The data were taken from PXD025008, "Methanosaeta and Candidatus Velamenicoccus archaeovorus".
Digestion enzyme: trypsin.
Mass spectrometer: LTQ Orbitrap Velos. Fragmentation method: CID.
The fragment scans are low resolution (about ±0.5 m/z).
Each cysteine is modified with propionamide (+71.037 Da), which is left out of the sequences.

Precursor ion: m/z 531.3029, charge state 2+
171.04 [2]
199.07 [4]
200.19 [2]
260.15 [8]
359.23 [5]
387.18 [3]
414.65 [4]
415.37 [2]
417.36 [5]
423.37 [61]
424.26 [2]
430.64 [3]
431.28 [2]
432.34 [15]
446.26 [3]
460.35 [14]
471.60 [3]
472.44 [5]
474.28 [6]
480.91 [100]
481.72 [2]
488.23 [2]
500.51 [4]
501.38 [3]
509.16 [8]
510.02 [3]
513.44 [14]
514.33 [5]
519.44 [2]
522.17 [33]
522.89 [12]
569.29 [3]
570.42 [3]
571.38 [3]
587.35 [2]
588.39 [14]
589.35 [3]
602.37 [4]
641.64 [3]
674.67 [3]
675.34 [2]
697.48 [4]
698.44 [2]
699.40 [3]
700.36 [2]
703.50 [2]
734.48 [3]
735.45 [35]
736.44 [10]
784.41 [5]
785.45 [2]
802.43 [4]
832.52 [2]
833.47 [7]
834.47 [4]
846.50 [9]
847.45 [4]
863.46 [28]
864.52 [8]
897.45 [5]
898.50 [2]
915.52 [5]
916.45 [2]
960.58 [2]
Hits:
* TPQFQTVLK, very strong
Modifications: none
Elemental formula: C49H80N12O14
Intensity explained: 75%
Observed mass: 1060.591 Da
Assignments:
480.91: y8^2
423.37: y7-H2O^2
735.45: y6
522.17: precursor-H2O^2
863.46: y7
432.34: y7^2
460.35: y4
588.39: y5
736.44: y6 isotope
846.50: y7-NH3
864.52: y7 isotope
260.15: y2
474.28: b4
784.41: b7-H2O
897.45: b8-H2O
915.52: b8
359.23: y3
847.45: y7-NH3 isotope
199.07: b2
602.37: b5
802.43: b7
571.38: y5-NH3
589.35: y5 isotope
446.26: a4
171.04: a2
916.45: b8 isotope
703.50: b6
960.58: y8